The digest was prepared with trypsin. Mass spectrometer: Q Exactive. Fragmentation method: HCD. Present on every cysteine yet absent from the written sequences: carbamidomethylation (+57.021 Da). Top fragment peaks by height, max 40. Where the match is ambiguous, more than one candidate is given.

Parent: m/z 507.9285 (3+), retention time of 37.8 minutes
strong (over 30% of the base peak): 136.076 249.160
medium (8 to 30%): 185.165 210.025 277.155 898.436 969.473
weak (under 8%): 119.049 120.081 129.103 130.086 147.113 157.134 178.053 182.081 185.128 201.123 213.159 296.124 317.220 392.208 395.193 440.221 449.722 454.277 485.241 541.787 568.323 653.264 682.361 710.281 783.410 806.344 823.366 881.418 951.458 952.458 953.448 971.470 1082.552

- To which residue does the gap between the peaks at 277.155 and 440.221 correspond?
  A residue mass of 163.063, that of tyrosine (Y), matches the observed gap of 163.066.

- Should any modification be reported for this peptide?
  No reportable modification.

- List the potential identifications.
  YLYIADTNNHGIK
Confidence in the match: confident

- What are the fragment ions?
  129.103 (y1-H2O) | 130.086 (y1-NH3) | 136.076 (imm(Y)) | 147.113 (y1) | 157.134 (internal IA-CO) | 185.128 (internal IA) | 249.160 (a2) | 277.155 (b2) | 317.220 (y3) | 392.208 (y7++) | 440.221 (b3) | 449.722 (y8++) | 454.277 (y4) | 485.241 (y9++) | 541.787 (y10++) | 568.323 (y5) | 682.361 (y6) | 783.410 (y7) | 881.418 (y8-NH3) | 898.436 (y8) | 951.458 (y9-H2O) | 969.473 (y9) | 1082.552 (y10)

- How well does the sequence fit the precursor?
  The m/z calculates to 507.9281, so the error is +0.9 ppm.

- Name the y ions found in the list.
  y1, y3, y4, y5, y6, y7, y8, y9 and y10.